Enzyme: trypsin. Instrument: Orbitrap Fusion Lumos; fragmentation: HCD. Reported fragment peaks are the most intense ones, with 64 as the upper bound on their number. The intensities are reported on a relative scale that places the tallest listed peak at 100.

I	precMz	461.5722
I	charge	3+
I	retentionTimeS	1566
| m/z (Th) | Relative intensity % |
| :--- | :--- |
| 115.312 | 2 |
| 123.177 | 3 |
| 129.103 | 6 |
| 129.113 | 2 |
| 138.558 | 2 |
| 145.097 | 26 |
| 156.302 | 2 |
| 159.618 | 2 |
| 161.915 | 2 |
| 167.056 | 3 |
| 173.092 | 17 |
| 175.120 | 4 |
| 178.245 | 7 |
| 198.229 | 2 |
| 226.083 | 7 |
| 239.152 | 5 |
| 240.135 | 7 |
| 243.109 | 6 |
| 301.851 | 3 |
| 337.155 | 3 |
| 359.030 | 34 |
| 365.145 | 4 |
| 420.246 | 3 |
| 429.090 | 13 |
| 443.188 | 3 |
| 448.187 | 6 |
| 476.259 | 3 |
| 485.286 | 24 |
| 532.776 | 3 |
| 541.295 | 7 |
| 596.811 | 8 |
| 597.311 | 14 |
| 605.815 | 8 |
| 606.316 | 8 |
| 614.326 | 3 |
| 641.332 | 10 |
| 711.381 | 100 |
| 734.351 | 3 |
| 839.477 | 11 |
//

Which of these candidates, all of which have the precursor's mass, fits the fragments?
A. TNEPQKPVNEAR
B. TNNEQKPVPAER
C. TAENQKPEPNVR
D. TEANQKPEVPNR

TAENQKPEPNVR, labeled C.

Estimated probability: 0.99
Ion assignments:
| m/z | ion |
|---|---|
| 711.381 | y6 |
| 145.097 | a2 |
| 485.286 | y4 |
| 173.092 | b2 |
| 597.311 | y5-NH3 |
| 839.477 | y7 |
| 641.332 | y11++ |
| 606.316 | y10++ isotope |
| 596.811 | y10-H2O++ |
| 605.815 | y10++ |
| 541.295 | y9++ |
| 243.109 | internal NQ |
| 175.120 | y1 |
| 614.326 | y5 |
| 420.246 | y7++ |
| 532.776 | y9-NH3++ |
| 443.188 | internal AENQ |
| 129.113 | immonium R |